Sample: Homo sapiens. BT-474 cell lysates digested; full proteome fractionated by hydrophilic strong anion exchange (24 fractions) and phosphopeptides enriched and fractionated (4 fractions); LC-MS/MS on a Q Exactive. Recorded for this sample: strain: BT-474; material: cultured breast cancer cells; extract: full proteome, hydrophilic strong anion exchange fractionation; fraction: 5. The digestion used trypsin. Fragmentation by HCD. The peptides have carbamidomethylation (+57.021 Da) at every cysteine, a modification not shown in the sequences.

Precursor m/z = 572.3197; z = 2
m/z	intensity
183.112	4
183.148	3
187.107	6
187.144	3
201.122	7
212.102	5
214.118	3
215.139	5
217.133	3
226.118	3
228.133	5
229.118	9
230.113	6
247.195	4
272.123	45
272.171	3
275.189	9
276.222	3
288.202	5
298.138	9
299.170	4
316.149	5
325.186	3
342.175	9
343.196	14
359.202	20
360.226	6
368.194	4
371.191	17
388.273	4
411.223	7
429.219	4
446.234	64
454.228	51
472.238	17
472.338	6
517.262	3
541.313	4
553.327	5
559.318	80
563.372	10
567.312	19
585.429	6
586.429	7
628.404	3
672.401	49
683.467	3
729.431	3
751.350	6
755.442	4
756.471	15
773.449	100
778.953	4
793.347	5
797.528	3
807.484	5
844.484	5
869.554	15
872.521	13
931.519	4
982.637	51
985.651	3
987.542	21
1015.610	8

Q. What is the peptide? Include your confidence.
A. [Carbamyl]-LDVTILSPSR (very high, 99%)

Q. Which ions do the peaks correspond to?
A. 183.112 -> VT-H2O internal, 187.144 -> TI-CO internal, 201.122 -> VT internal, 215.139 -> TI internal, 272.123 -> b2, 298.138 -> DVT-H2O internal, 316.149 -> DVT internal, 342.175 -> y3-NH3, 343.196 -> a3, 359.202 -> y3, 371.191 -> b3, 446.234 -> y4, 454.228 -> b4-H2O, 472.238 -> b4, 559.318 -> y5, 567.312 -> b5-H2O, 672.401 -> y6, 755.442 -> y7-H2O, 773.449 -> y7, 872.521 -> y8, 987.542 -> y9

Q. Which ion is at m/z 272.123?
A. Peak m/z 272.123 -> b2: the first 2 residues (LD), charge 1+.

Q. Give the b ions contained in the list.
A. b2, b3 and b4.

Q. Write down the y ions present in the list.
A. y3, y4, y5, y6, y7, y8 and y9.

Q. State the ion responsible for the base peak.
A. The peak at m/z 773.449 is assigned to y7, which represents the last 7 residues (TILSPSR), charge 1+.